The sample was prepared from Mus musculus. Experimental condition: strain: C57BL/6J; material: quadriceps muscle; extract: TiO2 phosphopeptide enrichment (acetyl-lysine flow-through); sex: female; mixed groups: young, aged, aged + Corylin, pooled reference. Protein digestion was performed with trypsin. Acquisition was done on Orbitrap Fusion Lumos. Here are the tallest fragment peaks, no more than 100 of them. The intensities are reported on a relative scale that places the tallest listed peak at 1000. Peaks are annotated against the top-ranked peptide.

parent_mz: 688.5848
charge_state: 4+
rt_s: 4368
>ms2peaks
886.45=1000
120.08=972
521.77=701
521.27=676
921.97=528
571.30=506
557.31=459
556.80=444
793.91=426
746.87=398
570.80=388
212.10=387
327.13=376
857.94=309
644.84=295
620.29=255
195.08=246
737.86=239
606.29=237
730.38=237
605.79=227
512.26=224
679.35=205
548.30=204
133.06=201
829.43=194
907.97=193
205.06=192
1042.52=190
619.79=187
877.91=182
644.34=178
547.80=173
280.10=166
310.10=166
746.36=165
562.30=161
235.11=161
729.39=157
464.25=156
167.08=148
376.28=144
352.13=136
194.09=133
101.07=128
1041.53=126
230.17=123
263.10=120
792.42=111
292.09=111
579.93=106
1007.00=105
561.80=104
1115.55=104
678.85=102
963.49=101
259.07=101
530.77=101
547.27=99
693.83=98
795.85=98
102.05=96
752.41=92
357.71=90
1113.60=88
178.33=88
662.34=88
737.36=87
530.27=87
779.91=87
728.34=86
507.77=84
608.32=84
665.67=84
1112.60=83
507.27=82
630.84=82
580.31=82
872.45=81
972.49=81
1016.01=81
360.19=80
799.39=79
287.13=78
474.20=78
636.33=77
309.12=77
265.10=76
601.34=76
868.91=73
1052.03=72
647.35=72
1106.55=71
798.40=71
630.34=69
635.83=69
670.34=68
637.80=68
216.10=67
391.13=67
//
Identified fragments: 133.06 -> y1, 280.10 -> y2, 601.34 -> b3, 730.38 -> b4, 608.32 -> b8++, 729.39 -> b10++, 793.91 -> b11++, 829.43 -> b12++, 857.94 -> b13++, 886.45 -> b14++, 921.97 -> b15++, 972.49 -> b16++, 1016.01 -> b17++, 1115.55 -> b19++, 216.10 -> y2-CH4SO, 391.13 -> y3-H2O, 1041.53 -> b7-H2O, 963.49 -> b16-H2O++, 1007.00 -> b17-H2O++, 1042.52 -> b18-H2O++, 1106.55 -> b19-H2O++, 287.13 -> internal-SAQ, 101.07 -> imm. Q, 102.05 -> imm. E, 230.17 -> whole tag
Top candidate: [TMT6plex]-ELEEISERLEEAGGATSAQIEM[Oxidation]N
Estimated probability: 99%
Calculated monoisotopic mass: 2750.3119 Da | Stretches of unproven order: E1-E3, I5-R8, L9-E10, A18-Q19, I20-E21